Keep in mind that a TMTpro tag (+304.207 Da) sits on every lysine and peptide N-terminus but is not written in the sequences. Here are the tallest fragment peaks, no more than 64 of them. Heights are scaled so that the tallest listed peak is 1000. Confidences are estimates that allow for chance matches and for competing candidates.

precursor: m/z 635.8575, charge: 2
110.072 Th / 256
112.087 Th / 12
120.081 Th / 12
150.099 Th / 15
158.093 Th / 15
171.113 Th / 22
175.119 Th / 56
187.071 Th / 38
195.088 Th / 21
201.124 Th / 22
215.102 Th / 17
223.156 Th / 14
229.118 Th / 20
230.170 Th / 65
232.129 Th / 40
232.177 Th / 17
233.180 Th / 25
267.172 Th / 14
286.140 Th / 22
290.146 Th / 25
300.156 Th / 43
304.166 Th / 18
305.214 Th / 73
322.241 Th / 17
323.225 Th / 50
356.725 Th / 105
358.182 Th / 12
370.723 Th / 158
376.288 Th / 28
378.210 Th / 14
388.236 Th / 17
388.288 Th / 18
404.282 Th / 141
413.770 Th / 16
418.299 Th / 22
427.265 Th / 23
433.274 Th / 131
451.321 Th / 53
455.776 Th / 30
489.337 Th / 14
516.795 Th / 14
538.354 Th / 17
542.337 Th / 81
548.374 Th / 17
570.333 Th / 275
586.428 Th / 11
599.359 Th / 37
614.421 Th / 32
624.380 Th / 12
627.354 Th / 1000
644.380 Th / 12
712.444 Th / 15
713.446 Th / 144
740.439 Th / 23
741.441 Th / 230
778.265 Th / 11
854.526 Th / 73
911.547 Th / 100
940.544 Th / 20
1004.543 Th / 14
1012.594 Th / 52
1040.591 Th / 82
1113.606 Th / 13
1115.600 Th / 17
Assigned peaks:
imm H 110.072
GL internal 171.113
GE internal 187.071
HG internal 195.088
EV-CO internal 201.124
y2-NH3 215.102
EV internal 229.118
y2 232.129
GEV internal 286.140
LGE internal 300.156
intact tag 305.214
b4++ 370.723
b5++ 427.265
b1 433.274
b6++ 455.776
a2 542.337
b2 570.333
a3 599.359
b3 627.354
a4 712.444
b4 740.439
Candidate: QHGLLGEVN
Confidence in the match: 0.95
Runners-up: -
Molecular formula: C49[13C]7H92N14[15N]2O17; Monoisotopic mass: 1269.7002 Da; Cleavages seen: 7 of 8; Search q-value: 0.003; Organism: Homo sapiens

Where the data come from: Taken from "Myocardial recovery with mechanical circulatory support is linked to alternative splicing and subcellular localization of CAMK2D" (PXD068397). The biological source of the sample is Homo sapiens. The peptides result from digestion with trypsin. The mass spectrometer was Q Exactive HF-X. Where isotope peaks gave a fragment's charge, it was converted to its singly charged m/z.